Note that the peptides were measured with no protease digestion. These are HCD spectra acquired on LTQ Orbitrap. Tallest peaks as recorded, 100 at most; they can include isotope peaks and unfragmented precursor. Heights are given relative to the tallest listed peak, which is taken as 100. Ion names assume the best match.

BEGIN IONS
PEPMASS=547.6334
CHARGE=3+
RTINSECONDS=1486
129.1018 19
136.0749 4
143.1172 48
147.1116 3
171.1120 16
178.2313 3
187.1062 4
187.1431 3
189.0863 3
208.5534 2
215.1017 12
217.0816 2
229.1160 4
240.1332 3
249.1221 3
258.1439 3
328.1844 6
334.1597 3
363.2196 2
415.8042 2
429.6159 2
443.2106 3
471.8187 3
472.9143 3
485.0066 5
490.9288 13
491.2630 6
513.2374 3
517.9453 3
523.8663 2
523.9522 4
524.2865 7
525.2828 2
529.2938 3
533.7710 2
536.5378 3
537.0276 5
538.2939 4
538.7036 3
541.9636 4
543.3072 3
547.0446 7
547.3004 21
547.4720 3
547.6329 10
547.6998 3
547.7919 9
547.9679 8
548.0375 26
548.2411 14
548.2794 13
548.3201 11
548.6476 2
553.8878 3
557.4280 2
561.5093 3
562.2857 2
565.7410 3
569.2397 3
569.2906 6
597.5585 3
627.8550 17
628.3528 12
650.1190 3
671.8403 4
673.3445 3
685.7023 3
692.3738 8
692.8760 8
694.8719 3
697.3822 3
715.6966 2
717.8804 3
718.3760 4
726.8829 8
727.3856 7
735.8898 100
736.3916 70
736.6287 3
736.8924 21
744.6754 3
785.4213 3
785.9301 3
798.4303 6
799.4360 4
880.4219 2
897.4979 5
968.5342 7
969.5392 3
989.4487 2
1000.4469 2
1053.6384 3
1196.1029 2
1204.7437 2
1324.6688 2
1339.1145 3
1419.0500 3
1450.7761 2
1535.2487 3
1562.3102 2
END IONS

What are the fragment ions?
129.10: y1-H2O
136.07: imm. Y
143.12: a2
147.11: y1
171.11: b2
187.11: int VS
189.09: int TS
217.08: int SE
240.13: b3-H2O
258.14: b3
490.93: y14+++
491.26: y14+++ isotope
523.95: y15+++
524.29: y15+++ isotope
547.63: precursor+++
547.97: precursor+++ isotope
569.29: y5
627.86: y12++
628.35: y12++ isotope
673.34: b7
692.37: y13++
692.88: y13++ isotope
697.38: y6
726.88: y14-H2O++
727.39: y14-H2O++ isotope
735.89: y14++
736.39: y14++ isotope
736.89: y14++ 2nd isotope
785.42: y15++
785.93: y15++ isotope
798.43: y7
799.44: y7 isotope
897.50: y8
968.53: y9
969.54: y9 isotope

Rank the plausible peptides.
AVSEGTKAVTKYTSAK
Certainty: 0.99